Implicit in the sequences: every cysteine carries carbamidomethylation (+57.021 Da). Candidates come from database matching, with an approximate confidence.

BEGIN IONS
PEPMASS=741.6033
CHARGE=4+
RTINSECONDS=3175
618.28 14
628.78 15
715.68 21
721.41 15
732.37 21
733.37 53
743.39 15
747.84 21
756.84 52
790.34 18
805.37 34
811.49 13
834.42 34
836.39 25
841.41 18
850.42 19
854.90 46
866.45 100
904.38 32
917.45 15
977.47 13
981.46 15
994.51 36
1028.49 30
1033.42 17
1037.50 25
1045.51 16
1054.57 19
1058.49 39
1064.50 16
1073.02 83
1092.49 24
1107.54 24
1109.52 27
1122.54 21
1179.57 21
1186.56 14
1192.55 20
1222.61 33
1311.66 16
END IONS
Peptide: ANEQYNVAEEDKNFNEEQHASQLKK (probable, 90%)
Modified residues: none; Intensity explained: 21%; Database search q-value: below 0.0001; From protein: Toxofilin (toxofilin, Q9NG25); Location: 214-238; Precursor neutral mass: 2962.384 Da; Stretches of unproven order: A1-Y5, E9-F14, N15-K25
Peak assignments: 1073.02 -> y18++; 1028.49 -> y17-H2O++; 1037.50 -> y17++; 1122.54 -> y19++; 1179.57 -> y20++; 715.68 -> y18+++; 1311.66 -> y11; 1064.50 -> y18-NH3++
Probable co-eluting peptide: LLM[Oxidation]QM[Oxidation]TESELQK, 2+, precursor 741.86. Ions: 733.37 -> y6; 834.42 -> y7; 981.46 -> y8; 1109.52 -> y9

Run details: The study's record names Homo sapiens and Toxoplasma gondii RH. Conditions of this sample: strain: RH AP2XII-1 mAID / AP2XI-2 mAID; material: infected human foreskin fibroblast cells; genotype: AP2XII-1 and AP2XI-2 conditional double knockdown (auxin-inducible degron); treatment: indole-3-acetic acid (AP2 depletion); time: 48 h; medium: DMEM with 10% fetal bovine serum. Enzyme: trypsin. For these measurements the instrument was Q Exactive HF.